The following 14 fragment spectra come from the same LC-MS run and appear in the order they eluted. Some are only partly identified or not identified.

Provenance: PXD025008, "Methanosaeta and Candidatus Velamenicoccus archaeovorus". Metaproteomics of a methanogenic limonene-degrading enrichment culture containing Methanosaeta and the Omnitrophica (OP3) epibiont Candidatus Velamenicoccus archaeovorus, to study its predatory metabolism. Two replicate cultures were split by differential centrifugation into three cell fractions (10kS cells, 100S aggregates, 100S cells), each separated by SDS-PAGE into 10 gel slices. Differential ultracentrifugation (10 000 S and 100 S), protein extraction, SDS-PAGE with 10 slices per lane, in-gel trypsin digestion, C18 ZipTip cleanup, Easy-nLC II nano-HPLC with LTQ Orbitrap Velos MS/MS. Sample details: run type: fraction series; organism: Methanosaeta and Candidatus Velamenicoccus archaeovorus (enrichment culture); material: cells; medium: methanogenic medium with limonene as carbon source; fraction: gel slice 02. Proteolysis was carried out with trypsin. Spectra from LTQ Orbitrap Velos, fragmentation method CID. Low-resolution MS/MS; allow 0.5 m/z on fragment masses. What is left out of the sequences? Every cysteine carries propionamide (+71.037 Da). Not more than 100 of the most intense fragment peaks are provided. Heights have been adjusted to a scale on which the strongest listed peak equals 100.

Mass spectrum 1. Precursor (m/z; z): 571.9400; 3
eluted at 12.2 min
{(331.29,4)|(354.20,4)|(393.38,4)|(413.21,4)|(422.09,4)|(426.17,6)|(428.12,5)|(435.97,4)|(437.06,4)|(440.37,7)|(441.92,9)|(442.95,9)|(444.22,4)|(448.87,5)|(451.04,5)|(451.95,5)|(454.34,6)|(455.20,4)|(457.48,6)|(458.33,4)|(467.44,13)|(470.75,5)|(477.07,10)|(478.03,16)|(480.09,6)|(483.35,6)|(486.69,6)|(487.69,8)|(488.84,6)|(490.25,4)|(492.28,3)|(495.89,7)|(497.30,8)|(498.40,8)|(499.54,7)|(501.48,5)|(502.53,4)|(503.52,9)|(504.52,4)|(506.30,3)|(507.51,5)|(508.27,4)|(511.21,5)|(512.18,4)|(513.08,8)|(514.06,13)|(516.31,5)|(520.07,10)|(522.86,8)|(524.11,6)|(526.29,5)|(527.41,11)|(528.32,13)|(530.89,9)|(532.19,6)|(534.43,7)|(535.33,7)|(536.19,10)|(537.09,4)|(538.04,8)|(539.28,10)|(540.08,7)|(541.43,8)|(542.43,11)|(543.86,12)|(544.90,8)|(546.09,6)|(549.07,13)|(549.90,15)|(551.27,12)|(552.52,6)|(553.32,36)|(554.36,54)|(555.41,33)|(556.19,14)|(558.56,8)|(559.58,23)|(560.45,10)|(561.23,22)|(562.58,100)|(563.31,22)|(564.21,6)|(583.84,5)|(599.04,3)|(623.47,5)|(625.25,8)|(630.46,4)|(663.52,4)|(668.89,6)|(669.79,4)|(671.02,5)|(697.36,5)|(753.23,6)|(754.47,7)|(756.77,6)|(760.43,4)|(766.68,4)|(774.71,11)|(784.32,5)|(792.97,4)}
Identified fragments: no assignments
Candidate peptides: unassigned

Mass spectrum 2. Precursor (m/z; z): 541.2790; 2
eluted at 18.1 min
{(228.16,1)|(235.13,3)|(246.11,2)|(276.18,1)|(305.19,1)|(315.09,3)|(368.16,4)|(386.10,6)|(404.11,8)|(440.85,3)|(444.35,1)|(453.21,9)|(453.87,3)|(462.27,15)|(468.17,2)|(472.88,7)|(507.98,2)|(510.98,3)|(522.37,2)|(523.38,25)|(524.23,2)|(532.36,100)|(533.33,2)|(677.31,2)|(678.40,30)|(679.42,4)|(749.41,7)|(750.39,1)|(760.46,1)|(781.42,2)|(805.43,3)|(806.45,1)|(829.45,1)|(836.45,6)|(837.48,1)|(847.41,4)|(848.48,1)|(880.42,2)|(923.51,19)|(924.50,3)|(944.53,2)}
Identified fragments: 678.40 -> y6 | 836.45 -> y8 +SA | 923.51 -> y9 +S | 462.27 -> y9^2 | 404.11 -> b5 | 453.21 -> y9-H2O^2 | 315.09 -> b4-H2O | 386.10 -> b5-H2O | 532.36 -> precursor-H2O^2 | 679.42 -> y6 M+1 | 837.48 -> y8 M+1 | 924.50 -> y9 M+1
Candidate peptides:
1) SASSAPIYGTK (prob. 95%)

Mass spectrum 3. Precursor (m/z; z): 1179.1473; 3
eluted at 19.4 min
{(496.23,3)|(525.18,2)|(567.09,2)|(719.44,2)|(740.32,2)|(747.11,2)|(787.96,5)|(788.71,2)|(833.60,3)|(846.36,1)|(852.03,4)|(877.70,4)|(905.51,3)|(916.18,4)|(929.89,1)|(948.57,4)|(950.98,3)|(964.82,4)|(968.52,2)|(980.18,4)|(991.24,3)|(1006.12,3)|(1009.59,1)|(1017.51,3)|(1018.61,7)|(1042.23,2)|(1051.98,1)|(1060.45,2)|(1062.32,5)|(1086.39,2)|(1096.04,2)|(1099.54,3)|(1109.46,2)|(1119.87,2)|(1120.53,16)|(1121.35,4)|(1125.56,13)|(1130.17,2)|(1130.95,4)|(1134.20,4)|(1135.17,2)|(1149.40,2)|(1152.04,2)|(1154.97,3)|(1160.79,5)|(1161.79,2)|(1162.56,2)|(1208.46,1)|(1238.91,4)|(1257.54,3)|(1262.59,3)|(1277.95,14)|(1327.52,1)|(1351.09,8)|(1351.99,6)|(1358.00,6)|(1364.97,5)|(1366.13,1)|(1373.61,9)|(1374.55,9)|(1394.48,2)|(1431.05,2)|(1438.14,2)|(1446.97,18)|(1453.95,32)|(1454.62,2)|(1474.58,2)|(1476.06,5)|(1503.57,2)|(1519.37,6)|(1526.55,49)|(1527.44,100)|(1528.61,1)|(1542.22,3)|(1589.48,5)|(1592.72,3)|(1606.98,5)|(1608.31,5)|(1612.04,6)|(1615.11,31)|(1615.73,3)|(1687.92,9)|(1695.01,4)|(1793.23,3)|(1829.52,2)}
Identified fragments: no assignments
Candidate peptides: unknown

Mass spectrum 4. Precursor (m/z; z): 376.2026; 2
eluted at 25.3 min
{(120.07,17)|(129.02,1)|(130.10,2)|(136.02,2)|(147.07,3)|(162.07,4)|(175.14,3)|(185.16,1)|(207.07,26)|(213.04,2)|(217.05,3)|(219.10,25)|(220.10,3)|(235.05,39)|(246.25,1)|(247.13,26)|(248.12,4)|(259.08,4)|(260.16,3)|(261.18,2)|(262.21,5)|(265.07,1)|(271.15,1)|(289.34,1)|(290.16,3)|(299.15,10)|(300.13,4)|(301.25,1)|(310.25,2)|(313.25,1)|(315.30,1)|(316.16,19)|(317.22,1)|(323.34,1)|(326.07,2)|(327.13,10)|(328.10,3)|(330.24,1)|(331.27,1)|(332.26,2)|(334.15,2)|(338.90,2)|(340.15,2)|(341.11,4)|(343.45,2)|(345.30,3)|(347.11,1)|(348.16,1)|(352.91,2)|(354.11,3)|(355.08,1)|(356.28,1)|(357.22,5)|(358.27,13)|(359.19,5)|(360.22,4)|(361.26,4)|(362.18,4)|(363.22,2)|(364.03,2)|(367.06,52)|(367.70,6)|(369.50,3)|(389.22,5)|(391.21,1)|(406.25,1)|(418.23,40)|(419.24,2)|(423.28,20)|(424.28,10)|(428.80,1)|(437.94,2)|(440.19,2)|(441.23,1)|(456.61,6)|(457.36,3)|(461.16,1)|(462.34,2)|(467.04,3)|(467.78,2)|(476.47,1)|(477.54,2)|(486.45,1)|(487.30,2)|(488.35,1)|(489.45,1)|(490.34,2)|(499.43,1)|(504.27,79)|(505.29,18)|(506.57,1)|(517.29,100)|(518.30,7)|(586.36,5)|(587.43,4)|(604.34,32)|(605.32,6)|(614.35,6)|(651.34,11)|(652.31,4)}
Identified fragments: 147.07 -> y1 +K | 262.21 -> y2 +D | 361.26 -> y3 +V | 418.23 -> y4 +G | 517.29 -> y5 +V | 604.34 -> y6 +S | 235.05 -> b2 +FS | 334.15 -> b3 +V | 605.32 -> b6 +GVD | 586.36 -> y6-H2O | 217.05 -> b2-H2O | 316.16 -> b3-H2O | 207.07 -> a2 | 367.06 -> precursor-H2O^2 | 419.24 -> y4 M+1 | 518.30 -> y5 M+1
Candidate peptides:
1) FSVGVDK (prob. 70%)
2) SFVGVDK (prob. 20%)

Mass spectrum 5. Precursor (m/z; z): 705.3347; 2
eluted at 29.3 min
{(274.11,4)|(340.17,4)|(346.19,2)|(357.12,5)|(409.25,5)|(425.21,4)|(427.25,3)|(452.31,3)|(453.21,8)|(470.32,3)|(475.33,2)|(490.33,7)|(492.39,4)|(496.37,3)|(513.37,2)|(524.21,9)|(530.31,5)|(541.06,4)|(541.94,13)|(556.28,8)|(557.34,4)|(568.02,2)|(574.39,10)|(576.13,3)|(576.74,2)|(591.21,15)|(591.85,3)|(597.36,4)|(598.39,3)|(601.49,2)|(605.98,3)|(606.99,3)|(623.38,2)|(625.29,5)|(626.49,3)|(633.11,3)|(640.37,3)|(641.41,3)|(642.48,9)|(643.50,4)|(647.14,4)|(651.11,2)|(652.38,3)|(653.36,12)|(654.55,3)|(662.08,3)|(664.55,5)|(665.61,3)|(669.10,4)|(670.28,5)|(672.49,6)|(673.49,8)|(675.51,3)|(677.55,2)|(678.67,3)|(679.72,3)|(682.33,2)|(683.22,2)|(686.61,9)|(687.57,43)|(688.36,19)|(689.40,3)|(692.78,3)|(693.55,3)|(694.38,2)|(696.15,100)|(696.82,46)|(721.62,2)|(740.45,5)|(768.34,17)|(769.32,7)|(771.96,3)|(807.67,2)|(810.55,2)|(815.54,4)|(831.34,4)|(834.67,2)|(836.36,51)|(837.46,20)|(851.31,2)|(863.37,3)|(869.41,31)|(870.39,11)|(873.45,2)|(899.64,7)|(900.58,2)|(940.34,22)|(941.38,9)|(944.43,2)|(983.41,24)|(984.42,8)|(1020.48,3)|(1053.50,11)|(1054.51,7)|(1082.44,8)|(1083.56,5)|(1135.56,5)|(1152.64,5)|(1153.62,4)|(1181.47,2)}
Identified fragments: 576.13 -> y5 | 836.36 -> y7 +PY | 983.41 -> y8 +M[+15.9949] | 1082.44 -> y9 +V | 541.94 -> y9^2 | 1181.47 -> y10 +V | 591.21 -> y10^2 | 427.25 -> b4 | 574.39 -> b5 +M[+15.9949] | 409.25 -> b4-H2O | 556.28 -> b5-H2O | 653.36 -> b6-H2O | 944.43 -> b8-H2O | 696.15 -> precursor-H2O^2 | 654.55 -> b6-H2O M+1 | 837.46 -> y7 M+1 | 984.42 -> y8 M+1 | 1083.56 -> y9 M+1
Candidate peptides:
1) EVVVM[+15.9949]PYQDEGK (prob. 65%)

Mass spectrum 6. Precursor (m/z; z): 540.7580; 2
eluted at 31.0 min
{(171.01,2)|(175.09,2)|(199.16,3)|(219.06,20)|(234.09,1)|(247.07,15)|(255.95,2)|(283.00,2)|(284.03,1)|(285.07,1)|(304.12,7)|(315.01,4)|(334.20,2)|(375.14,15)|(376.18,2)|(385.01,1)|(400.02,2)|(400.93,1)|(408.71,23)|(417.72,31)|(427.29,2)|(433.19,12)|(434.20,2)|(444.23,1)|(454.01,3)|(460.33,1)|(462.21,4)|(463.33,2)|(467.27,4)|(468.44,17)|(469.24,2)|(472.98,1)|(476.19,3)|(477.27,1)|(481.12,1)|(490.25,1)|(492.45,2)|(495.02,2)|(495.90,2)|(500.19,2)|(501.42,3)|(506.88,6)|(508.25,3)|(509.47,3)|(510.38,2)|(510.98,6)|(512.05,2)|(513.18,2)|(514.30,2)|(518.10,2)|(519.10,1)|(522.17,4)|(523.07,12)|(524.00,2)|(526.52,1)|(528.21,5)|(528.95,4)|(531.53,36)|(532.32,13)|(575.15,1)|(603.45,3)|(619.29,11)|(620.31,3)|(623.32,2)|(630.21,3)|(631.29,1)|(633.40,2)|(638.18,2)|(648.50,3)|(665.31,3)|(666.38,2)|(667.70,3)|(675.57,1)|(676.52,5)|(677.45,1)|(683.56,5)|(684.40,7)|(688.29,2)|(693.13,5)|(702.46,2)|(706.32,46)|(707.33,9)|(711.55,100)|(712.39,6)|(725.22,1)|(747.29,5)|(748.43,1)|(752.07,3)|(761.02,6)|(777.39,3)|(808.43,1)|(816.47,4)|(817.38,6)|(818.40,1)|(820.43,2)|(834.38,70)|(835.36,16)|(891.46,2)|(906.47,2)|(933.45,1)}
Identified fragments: 175.09 -> y1 +R | 304.12 -> y2 +E | 375.14 -> y3 +A | 462.21 -> y4 +S | 747.29 -> y6 +ER | 834.38 -> y7 +S | 417.72 -> y7^2 | 247.07 -> b2 +VM[+15.9949] | 619.29 -> b5 +SER | 706.32 -> b6 +S | 777.39 -> b7 +A | 906.47 -> b8 +E | 817.38 -> y7-NH3 | 408.71 -> y7-H2O^2 | 219.06 -> a2 | 531.53 -> precursor-H2O^2 | 376.18 -> y3 M+1 | 620.31 -> b5 M+1 | 707.33 -> b6 M+1 | 748.43 -> y6 M+1 | 818.40 -> y7-NH3 M+1 | 835.36 -> y7 M+1
Candidate peptides:
1) VM[+15.9949]SERSAER (prob. 85%)

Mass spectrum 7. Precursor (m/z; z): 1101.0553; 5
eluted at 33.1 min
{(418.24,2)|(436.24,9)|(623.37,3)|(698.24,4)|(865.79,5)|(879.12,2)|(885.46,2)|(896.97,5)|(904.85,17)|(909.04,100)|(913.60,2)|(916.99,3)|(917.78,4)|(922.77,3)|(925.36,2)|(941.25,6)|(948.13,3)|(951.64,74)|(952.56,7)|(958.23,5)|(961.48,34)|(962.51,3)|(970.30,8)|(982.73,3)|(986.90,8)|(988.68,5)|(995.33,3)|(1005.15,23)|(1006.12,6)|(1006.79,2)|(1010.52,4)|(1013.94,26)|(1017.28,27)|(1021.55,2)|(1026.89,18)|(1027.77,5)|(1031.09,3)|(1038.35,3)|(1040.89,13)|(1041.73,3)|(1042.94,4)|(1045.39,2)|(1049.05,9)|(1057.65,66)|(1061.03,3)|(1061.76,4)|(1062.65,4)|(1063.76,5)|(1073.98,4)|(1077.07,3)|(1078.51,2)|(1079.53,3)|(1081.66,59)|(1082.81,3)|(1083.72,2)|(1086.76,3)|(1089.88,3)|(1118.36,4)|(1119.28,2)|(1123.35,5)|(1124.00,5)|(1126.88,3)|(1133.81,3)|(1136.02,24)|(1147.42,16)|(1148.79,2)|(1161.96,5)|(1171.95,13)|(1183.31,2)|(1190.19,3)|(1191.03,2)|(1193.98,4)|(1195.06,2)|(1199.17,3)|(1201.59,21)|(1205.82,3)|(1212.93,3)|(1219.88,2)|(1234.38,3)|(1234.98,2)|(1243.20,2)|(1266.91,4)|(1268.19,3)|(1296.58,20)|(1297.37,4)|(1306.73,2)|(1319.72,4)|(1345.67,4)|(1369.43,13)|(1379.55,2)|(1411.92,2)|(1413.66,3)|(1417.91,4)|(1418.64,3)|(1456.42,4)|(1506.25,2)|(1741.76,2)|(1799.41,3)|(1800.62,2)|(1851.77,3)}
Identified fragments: no assignments
Candidate peptides: no peptide assigned

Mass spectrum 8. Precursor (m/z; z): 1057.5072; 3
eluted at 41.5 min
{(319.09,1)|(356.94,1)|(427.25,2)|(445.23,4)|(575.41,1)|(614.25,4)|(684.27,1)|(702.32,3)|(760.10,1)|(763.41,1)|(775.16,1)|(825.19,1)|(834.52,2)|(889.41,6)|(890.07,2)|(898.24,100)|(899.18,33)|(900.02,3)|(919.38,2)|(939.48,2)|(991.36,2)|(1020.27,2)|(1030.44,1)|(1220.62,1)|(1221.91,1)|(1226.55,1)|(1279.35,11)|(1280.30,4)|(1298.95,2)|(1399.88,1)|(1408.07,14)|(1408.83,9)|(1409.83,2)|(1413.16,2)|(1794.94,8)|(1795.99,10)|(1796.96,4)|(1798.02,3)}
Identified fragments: no assignments
Candidate peptides: no peptide assigned

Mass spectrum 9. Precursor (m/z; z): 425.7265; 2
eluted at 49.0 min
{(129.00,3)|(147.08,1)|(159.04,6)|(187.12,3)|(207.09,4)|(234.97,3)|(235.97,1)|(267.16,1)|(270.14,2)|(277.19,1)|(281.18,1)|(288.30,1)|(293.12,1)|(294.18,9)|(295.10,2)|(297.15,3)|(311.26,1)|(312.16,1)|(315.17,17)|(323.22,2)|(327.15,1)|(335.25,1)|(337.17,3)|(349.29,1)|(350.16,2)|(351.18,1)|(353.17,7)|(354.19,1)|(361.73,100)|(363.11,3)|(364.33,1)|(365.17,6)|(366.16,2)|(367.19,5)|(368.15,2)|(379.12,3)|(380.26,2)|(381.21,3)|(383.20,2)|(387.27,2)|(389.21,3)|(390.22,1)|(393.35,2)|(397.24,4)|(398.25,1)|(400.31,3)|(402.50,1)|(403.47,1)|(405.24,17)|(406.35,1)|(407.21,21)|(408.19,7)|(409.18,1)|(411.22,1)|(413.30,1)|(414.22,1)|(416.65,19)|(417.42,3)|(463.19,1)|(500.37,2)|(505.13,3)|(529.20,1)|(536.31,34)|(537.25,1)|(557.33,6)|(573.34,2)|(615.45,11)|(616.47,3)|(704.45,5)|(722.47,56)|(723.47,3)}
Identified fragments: 294.18 -> y2 +FK | 536.31 -> y4 +LE | 722.47 -> y5 +W | 361.73 -> y5^2 | 397.24 -> y6^2 +A | 129.00 -> b2 +GA | 315.17 -> b3 +W | 557.33 -> b5 +LE | 405.24 -> y3-H2O | 297.15 -> b3-H2O | 400.31 -> a4 | 416.65 -> precursor-H2O^2 | 159.04 -> imm W | 406.35 -> y3-H2O M+1 | 537.25 -> y4 M+1 | 723.47 -> y5 M+1
Candidate peptides:
1) GAWLEFK (prob. 70%)

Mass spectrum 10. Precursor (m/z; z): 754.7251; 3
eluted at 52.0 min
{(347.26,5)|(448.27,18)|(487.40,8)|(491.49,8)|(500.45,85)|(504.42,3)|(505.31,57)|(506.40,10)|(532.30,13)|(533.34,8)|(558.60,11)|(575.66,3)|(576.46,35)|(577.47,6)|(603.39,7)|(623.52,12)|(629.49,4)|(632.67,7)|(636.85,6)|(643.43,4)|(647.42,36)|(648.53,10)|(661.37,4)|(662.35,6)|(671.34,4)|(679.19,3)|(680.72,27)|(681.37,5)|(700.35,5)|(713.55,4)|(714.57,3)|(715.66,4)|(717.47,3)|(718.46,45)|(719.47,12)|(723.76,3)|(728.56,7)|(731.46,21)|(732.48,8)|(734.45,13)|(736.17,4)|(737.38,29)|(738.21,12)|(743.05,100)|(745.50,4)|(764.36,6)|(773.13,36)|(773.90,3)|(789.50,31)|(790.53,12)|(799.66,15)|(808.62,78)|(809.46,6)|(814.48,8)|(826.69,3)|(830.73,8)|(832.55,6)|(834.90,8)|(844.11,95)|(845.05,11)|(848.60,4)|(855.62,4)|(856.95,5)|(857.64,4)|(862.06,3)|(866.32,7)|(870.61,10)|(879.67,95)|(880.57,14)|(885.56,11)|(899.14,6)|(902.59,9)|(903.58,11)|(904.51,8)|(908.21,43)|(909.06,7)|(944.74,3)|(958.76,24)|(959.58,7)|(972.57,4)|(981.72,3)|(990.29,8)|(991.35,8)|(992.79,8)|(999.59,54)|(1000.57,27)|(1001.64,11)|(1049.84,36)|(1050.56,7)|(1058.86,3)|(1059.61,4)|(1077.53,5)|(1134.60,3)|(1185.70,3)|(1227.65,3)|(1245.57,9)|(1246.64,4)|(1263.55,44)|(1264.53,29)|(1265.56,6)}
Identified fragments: no assignments
Candidate peptides: not identified

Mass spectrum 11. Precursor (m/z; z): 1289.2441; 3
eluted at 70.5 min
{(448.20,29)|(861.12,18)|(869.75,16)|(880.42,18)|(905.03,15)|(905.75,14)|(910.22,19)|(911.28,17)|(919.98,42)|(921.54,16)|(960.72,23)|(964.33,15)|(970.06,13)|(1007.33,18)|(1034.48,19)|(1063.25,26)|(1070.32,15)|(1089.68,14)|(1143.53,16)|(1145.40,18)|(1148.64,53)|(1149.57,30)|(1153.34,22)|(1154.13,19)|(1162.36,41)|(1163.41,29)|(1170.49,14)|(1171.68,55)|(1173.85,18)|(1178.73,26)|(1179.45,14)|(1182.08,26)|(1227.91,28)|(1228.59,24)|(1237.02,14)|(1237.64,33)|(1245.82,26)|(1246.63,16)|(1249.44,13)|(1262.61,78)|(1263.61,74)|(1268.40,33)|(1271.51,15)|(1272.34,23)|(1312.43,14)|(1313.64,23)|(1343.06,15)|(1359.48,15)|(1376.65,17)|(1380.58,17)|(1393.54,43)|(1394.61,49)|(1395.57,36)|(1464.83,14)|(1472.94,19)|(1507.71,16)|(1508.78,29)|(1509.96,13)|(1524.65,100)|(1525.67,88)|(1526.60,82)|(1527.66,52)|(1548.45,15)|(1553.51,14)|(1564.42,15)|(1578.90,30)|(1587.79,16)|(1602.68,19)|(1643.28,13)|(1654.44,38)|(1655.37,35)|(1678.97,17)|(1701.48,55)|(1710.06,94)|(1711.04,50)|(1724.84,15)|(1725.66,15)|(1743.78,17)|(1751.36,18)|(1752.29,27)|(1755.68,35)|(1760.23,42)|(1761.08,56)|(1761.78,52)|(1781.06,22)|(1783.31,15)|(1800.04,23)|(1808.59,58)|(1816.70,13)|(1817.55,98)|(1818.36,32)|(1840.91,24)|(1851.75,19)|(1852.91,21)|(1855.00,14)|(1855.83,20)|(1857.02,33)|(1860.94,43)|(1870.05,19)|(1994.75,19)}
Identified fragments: 448.20 -> y4 | 1034.48 -> y9 | 1148.64 -> y10 +N | 1262.61 -> y11 +N | 1393.54 -> y12 +M | 1524.65 -> y13 +M | 1724.84 -> y15 +SI | 1170.49 -> y21^2 | 1343.06 -> y24^2 +MTI | 1464.83 -> y26^2 +DK | 1312.43 -> b11 | 1755.68 -> b15 | 1171.68 -> b21^2 | 1237.02 -> b22^2 +M | 1359.48 -> b24^2 +MN | 1710.06 -> b30^2 | 1760.23 -> b31^2 +T | 1816.70 -> b32^2 +L | 1751.36 -> b31-H2O^2 | 1149.57 -> y10 M+1 | 1263.61 -> y11 M+1 | 1525.67 -> y13 M+1 | 1725.66 -> y15 M+1
Candidate peptides:
1) DVSENTEYDKMTIQTVTADSIMMNNEDNDITLSK (prob. 99%)

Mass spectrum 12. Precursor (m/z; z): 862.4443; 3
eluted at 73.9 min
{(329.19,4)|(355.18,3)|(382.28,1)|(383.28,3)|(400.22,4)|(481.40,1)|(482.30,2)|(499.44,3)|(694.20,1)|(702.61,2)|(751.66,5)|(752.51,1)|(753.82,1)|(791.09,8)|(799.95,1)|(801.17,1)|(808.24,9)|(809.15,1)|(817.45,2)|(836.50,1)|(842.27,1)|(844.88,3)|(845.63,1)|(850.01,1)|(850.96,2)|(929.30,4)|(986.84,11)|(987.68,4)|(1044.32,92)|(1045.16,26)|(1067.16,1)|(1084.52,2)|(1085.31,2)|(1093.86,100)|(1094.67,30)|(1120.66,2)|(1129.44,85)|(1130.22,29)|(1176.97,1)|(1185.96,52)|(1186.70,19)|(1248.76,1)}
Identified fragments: no assignments
Candidate peptides: no peptide assigned

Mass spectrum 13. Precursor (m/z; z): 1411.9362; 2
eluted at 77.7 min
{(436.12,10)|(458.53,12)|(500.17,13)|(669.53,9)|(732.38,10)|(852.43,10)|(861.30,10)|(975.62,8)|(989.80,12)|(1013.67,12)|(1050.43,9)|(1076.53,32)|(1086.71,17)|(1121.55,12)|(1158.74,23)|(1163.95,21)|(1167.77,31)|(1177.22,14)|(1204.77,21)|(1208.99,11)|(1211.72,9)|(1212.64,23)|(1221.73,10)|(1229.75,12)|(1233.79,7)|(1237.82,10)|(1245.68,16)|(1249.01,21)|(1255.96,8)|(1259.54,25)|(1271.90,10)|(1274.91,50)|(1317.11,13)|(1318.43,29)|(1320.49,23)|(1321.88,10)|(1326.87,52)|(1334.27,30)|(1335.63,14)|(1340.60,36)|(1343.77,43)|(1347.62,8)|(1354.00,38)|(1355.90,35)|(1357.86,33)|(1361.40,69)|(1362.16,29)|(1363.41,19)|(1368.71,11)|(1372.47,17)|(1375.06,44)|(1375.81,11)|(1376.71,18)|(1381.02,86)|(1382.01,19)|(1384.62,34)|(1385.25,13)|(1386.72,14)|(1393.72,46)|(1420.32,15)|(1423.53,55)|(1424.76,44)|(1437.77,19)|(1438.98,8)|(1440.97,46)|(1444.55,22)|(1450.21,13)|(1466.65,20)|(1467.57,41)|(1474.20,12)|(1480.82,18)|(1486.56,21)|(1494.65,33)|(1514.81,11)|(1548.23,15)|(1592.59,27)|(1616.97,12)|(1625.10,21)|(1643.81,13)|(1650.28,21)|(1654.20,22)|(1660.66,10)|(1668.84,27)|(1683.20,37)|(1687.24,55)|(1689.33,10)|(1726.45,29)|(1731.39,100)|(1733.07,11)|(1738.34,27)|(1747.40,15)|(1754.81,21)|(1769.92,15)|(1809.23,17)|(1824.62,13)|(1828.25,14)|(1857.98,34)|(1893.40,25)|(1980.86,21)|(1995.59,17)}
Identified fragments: no assignments
Candidate peptides: unidentified

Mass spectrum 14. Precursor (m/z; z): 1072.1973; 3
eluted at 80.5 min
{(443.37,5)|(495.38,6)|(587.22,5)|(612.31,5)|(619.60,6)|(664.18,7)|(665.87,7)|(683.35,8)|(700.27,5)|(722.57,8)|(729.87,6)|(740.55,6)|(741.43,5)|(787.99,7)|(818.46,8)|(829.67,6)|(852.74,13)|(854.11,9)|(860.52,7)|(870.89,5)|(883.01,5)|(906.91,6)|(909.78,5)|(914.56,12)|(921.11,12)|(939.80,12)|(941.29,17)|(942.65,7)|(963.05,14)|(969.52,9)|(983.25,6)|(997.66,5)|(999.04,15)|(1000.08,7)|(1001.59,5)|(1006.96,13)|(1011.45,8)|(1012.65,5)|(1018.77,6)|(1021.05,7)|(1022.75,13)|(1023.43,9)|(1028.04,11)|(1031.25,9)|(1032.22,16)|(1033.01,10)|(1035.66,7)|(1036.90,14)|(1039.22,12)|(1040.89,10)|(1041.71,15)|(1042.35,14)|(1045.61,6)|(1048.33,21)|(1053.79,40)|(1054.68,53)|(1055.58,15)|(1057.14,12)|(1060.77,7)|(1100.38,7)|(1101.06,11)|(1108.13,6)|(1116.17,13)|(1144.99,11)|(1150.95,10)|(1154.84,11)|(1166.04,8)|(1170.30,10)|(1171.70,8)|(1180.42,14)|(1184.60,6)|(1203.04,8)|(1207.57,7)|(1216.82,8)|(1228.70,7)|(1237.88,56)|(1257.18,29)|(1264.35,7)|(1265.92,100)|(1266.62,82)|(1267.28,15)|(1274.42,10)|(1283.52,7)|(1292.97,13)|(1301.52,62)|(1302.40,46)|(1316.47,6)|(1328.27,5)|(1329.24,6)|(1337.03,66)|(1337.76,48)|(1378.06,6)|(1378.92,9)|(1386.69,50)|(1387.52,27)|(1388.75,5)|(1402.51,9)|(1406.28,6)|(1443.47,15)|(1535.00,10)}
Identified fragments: no assignments
Candidate peptides: no peptide assigned